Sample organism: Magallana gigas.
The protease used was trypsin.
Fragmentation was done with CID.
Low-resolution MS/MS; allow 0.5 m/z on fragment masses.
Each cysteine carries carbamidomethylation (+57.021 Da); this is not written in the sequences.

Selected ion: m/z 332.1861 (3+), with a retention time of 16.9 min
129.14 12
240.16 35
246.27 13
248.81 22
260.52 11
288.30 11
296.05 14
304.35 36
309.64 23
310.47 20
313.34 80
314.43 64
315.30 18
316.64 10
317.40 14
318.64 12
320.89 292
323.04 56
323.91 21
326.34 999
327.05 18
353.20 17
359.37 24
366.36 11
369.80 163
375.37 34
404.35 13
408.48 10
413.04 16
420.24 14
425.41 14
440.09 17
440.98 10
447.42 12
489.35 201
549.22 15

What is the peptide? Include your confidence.
QQIEHLAR (confidence 95%)

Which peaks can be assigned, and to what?
y(4)++ at 248.81; y(5)-H2O++ at 304.35; b(5)-H2O++ at 309.64; y(5)++ at 313.34; precursor-H2O+++ at 326.34; y(3) at 359.37; y(6)++ at 369.80; b(6)++ at 375.37